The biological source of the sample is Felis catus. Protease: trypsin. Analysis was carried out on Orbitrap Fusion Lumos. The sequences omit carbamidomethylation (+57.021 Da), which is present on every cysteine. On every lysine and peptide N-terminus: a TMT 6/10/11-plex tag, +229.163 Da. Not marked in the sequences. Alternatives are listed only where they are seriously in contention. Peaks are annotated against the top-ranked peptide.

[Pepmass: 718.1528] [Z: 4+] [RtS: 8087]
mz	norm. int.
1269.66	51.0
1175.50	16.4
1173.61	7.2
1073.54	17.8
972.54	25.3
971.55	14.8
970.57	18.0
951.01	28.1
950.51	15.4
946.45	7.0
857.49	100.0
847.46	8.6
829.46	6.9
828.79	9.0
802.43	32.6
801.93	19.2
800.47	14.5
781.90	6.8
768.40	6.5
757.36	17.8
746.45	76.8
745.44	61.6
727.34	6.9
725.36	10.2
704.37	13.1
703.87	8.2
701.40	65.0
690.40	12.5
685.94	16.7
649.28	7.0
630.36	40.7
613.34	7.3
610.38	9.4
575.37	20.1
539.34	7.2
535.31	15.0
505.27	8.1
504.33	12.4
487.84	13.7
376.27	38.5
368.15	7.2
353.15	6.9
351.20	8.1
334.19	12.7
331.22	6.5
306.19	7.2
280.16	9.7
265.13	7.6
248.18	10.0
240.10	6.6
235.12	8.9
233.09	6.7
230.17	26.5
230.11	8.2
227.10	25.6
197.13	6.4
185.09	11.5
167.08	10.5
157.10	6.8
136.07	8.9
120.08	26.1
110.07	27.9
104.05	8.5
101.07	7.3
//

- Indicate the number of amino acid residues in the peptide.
  Residue count: 23.

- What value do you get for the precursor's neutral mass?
  From (m/z − 1.00728) × 4 we get 2868.582 Da.

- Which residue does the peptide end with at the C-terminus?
  K, that is, lysine.

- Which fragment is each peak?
  101.07 imm Q | 110.07 imm H | 136.07 imm Y | 157.10 internal VG | 167.08 internal PS-H2O | 185.09 internal PS | 197.13 internal PV | 230.17 tag ion | 235.12 internal HP | 334.19 internal PVH | 376.27 y1 | 504.33 y2 | 575.37 y3 | 630.36 b4 | 690.40 y4 | 701.40 b5 | 703.87 y10++ | 704.37 y10++ M+1 | 800.47 b6 | 801.93 y12++ | 802.43 y12++ M+1 | 857.49 b7 | 950.51 y15++ | 951.01 y15++ M+1 | 970.57 b8 | 1073.54 y7 | 1269.66 y9

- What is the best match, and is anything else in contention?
  GITEAVGLPSIPVHPVGYYDAQK - 99%

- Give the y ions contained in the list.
  y1, y2, y3, y4, y7, y9, y10, y12 and y15.